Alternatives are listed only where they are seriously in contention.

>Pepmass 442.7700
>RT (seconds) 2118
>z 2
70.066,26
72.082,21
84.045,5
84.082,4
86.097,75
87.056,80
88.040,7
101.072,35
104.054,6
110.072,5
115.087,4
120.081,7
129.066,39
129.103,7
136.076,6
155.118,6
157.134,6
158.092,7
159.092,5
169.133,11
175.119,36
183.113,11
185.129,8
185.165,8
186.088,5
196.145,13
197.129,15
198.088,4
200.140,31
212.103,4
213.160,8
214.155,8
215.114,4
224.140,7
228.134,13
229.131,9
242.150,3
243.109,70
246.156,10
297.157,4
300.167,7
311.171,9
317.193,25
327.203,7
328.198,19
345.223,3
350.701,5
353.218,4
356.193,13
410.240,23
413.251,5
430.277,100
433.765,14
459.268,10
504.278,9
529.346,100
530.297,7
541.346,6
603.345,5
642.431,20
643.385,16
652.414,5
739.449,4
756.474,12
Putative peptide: GANLVLAAR
Confidence: 0.99
Could also be: none
PTMs: none
Precursor error: +1.7 ppm
Share of listed intensity explained: 75%
Cleavages seen: 7 of 8
Organism: Myxococcus xanthus
Neutral mass: 883.525 Da
Fragment ions:
y1: 175.119
y2: 246.156
y3: 317.193
y4: 430.277
y5: 529.346
y6: 642.431
y7: 756.474
b2: 129.066
b3: 243.109
b4: 356.193
y1-17: 158.092
y2-17: 229.131
y3-17: 300.167
y4-17: 413.251
y7-17: 739.449
a2: 101.072
a3: 215.114
a4: 328.198
p-18^2: 433.765
int. LA-28: 157.134
int. LA: 185.129
int. LV-28: 185.165
int. AN: 186.088
int. NL-28: 200.140
int. LV: 213.160
int. NL: 228.134
int. NLV: 327.203
imm(V): 72.082
imm(L/I): 86.097
imm(N): 87.056

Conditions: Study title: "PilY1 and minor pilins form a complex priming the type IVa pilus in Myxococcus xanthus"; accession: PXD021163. Sample: Myxococcus xanthus DK 1622. The sample: strain: DK1622 derivative. Protease for the digest: trypsin. Measurements were performed with Q Exactive as the instrument.